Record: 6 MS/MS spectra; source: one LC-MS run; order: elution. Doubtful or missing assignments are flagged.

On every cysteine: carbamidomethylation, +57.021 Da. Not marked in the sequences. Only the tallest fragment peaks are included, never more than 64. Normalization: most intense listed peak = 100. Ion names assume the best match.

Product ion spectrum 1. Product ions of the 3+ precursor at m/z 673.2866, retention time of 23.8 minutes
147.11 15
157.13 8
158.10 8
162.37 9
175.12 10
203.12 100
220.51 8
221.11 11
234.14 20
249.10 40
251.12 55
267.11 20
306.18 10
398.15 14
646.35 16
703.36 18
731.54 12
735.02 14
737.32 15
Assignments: none made
Best hit: unknown

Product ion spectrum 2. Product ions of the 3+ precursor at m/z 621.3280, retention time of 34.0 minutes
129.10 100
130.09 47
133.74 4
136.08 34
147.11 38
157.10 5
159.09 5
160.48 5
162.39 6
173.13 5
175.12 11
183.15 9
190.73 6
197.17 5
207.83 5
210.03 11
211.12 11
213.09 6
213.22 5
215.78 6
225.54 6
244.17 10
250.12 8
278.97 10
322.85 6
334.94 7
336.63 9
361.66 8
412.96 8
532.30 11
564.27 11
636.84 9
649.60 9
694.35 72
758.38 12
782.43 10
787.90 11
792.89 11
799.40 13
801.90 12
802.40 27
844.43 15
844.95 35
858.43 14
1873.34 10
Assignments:
m/z 147.11: y1 +K
m/z 532.30: y9(2+)
m/z 799.40: b7
m/z 636.84: b11(2+)
m/z 694.35: b12(2+) +D
m/z 758.38: b13(2+) +Q
m/z 801.90: b14(2+) +S
m/z 858.43: b15(2+) +L
m/z 129.10: y1-H2O
m/z 130.09: y1-NH3
m/z 211.12: b2-NH3
m/z 792.89: b14-H2O(2+)
Best hit: ARALEEELRGFDQSLK, fairly high, 85%; other, very low, 15%

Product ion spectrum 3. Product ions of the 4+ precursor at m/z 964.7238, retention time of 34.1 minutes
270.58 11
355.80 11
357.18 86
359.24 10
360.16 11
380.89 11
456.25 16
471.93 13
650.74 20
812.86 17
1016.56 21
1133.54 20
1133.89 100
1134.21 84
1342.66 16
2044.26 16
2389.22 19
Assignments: none made
Best hit: unidentified

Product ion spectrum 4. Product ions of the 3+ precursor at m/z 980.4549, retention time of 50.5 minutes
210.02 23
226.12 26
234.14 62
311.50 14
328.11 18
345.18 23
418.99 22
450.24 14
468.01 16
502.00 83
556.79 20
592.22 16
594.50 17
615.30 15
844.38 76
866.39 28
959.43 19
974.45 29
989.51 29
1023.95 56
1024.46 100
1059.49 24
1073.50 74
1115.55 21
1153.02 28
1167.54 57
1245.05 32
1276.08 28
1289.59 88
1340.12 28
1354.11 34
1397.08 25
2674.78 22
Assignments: none made
Best hit: unidentified

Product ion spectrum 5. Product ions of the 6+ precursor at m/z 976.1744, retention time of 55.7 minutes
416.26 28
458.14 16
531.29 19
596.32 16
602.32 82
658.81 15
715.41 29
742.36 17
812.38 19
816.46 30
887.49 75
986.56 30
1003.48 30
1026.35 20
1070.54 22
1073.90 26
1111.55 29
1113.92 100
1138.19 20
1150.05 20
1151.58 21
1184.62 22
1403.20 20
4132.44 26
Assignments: none made
Best hit: not identified

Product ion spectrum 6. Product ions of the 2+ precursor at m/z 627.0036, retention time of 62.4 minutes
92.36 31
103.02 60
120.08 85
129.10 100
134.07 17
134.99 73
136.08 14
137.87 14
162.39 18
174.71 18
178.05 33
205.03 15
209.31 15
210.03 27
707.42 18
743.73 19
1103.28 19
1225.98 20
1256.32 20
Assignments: none made
Best hit: no reliable match

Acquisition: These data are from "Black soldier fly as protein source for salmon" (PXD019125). Taxon: Salmo salar. Proteolysis: trypsin. The instrument was Q Exactive, and the fragmentation method was HCD.